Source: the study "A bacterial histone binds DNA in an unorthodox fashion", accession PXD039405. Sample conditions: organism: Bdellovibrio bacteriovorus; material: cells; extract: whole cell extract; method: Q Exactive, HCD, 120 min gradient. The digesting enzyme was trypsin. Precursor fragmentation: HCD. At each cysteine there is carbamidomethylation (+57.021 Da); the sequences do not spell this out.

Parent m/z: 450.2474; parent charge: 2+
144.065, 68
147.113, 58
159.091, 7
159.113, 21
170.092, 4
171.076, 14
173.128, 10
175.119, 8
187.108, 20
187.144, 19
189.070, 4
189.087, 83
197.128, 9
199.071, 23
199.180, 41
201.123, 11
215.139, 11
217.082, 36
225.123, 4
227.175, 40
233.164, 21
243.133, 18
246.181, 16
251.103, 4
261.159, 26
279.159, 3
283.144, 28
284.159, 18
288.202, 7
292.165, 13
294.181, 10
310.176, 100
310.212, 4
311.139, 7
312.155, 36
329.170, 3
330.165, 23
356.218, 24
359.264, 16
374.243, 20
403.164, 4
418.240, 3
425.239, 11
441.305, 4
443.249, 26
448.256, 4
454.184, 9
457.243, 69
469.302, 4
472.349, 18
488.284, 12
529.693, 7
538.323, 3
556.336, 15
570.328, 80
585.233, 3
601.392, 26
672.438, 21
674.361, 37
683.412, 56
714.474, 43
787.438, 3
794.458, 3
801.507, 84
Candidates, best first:
- DTLLFYK (confidence 99%)
PTMs: none | Calculated mass: 898.4800 Da | Intensity explained: 58% | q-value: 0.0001 | Protein: Lipoprotein SmpA/OmlA domain-containing protein (B9G79_04010, A0A1Z3N5M6) | Location: 65-71 | Species: Bdellovibrio bacteriovorus | Residues whose order the peaks leave open: D1-T2
Peak identities:
| m/z | ion |
|---|---|
| 147.11 | y1 |
| 187.14 | int(TL-CO) |
| 189.09 | a2 |
| 197.13 | int(TL-H2O) |
| 199.07 | b2-H2O |
| 199.18 | int(LL-CO) |
| 215.14 | int(TL) |
| 217.08 | b2 |
| 227.18 | int(LL) |
| 233.16 | int(LF-CO) |
| 261.16 | int(LF) |
| 283.14 | int(FY-CO) |
| 292.17 | y2-H2O |
| 310.18 | y2 |
| 311.14 | int(FY) |
| 312.16 | b3-H2O |
| 330.17 | b3 |
| 374.24 | int(LLF) |
| 425.24 | b4-H2O |
| 443.25 | b4 |
| 457.24 | y3 |
| 570.33 | y4 |
| 683.41 | y5 |
Another precursor seems to contribute: VSLELIVK [z=2] - b2 187.11, y2 246.18, y3 359.26, y4 472.35, y5 601.39, y6 714.47, y7 801.51